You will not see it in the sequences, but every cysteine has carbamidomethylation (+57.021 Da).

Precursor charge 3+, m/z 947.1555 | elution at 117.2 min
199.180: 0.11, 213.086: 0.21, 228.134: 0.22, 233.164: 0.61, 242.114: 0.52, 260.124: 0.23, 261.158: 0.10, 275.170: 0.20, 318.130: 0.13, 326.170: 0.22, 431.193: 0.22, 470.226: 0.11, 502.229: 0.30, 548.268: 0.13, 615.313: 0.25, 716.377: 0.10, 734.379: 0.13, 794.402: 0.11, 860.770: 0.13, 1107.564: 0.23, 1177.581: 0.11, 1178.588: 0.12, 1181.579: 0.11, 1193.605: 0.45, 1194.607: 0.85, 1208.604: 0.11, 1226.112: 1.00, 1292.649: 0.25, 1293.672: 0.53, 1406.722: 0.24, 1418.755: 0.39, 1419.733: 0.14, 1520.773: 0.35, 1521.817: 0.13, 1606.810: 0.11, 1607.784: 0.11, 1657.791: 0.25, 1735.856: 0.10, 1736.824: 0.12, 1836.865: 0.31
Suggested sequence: FLKPGFEAITEAVEERIDVFGSEGKA
ID confidence: 0.90
Chemical formula: C129H199N31O41 | Precursor error: +0.2 ppm | Bond coverage: 9 of 25 | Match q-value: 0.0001 | Source protein: Fructose-bisphosphate aldolase (IGS65_008215, A0AAX1K1L9) | Species: Streptococcus mutans | Neutral mass: 2838.445 Da
Peaks accounted for: y23++ 1226.112, a2+ 233.164, y17+ 1836.865, PGFEA internal 502.229, PGFEAI internal 615.313, PGFE internal 431.193, y3+ 275.170, y6+ 548.268, y8+ 794.402, y15+ 1606.810, y22++ 1177.581, y16+ 1735.856, b2+ 261.158

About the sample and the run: The specimen is from Streptococcus mutans serotype C. The peptides result from digestion with trypsin. For these measurements the instrument was Q Exactive HF.